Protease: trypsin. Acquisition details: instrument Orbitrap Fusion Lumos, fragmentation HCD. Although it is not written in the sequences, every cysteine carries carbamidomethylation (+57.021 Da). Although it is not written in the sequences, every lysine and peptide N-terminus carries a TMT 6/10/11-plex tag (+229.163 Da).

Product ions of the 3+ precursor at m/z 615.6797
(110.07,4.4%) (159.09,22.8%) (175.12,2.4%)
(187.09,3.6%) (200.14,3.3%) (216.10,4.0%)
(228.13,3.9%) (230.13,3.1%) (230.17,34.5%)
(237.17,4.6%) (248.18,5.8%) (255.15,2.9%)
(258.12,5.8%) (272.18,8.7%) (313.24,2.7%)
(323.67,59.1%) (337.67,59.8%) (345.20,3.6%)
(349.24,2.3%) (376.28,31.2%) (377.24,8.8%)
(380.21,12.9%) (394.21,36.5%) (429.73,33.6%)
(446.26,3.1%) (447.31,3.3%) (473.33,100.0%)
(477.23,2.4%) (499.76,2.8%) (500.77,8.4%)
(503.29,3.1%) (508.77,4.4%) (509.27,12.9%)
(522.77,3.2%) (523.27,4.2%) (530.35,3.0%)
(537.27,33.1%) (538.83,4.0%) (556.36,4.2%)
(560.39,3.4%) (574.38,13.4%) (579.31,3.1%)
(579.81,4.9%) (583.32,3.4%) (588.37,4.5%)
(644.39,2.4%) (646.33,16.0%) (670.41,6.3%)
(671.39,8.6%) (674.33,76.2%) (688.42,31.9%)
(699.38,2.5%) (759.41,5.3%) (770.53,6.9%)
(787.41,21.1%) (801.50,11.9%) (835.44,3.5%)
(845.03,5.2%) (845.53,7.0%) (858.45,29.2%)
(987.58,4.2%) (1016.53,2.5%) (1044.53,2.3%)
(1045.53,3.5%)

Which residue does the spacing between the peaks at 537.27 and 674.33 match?
Here the gap is 137.06, a match for histidine (H) with its residue mass of 137.06.

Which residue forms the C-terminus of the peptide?
K, lysine.

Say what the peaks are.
{"376.28": "y1 +K", "473.33": "y2 +P", "237.17": "y2^2+", "574.38": "y3 +T", "688.42": "y4 +N", "801.50": "y5 +I", "987.58": "y6 +W", "377.24": "b1 +F", "537.27": "b2 +C", "674.33": "b3 +H", "337.67": "b3^2+", "787.41": "b4 +L", "394.21": "b4^2+", "858.45": "b5 +A", "429.73": "b5^2+", "1044.53": "b6 +W", "522.77": "b6^2+", "579.31": "b7^2+ +I", "556.36": "y3-H2O", "670.41": "y4-H2O", "671.39": "y4-NH3", "349.24": "a1", "509.27": "a2", "646.33": "a3", "759.41": "a4", "1016.53": "a6", "200.14": "int IN-CO", "216.10": "int NT", "228.13": "int IN", "230.13": "int AW-CO", "258.12": "int AW", "110.07": "imm H", "159.09": "imm W", "230.17": "cleaved tag", "523.27": "b6^2+ iso1"}

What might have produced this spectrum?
{"FCHLAWINTPK": "99%"}

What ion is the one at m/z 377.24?
That peak, m/z 377.24, is b1: the first residue (F), charge 1+.

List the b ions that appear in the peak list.
b1, b2, b3, b4, b5, b6 and b7.